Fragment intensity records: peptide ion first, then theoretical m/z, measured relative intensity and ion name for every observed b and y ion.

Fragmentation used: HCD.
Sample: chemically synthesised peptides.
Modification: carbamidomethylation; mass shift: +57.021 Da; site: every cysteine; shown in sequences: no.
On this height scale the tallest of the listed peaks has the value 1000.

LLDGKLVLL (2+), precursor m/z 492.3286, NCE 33
- '132.102','500' y1
- '227.175','625' b2
- '245.186','400' y2
- '342.202','108' b3
- '344.254','13' y3
- '370.239','12' b7²⁺
- '399.224','33' b4
- '435.787','15' y8²⁺
- '457.338','23' y4
- '527.319','599' b5
- '585.433','34' y5
- '640.403','393' b6
- '642.455','224' y6
- '739.471','1000' b7
- '757.482','901' y7
- '852.555','199' b8
- '870.566','254' y8

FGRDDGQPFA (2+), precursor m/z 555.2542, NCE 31
- '205.097','1' b2
- '237.123','84' y2
- '324.640','1' b6²⁺
- '334.176','339' y3
- '361.198','9' b3
- '388.670','80' b7²⁺
- '437.196','116' b8²⁺
- '476.225','9' b4
- '510.730','14' b9²⁺
- '591.252','53' b5
- '648.274','55' b6
- '776.332','1000' b7
- '873.385','4' b8
- '962.433','2' y9
- '1020.453','3' b9

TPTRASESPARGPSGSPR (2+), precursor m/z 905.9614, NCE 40
- '175.119','329' y1
- '199.108','198' b2
- '272.172','551' y2
- '300.155','40' b3
- '359.204','122' y3
- '416.225','155' y4
- '456.257','385' b4
- '491.265','86' y10²⁺
- '503.257','41' y5
- '527.294','71' b5
- '534.781','258' y11²⁺
- '577.799','123' b11²⁺
- '600.310','329' y6
- '606.310','64' b12²⁺
- '614.326','75' b6
- '657.331','1000' y7
- '678.337','127' y14²⁺
- '698.352','92' b14²⁺
- '726.863','140' b15²⁺
- '743.368','632' b7
- '756.387','229' y15²⁺
- '770.379','93' b16²⁺
- '813.433','217' y8
- '818.906','561' b17²⁺
- '830.400','224' b8
- '855.438','179' y17²⁺
- '981.522','138' y10
- '998.490','104' b10
- '1068.554','573' y11
- '1154.591','76' b11
- '1197.597','58' y12
- '1284.629','89' y13
- '1355.666','146' y14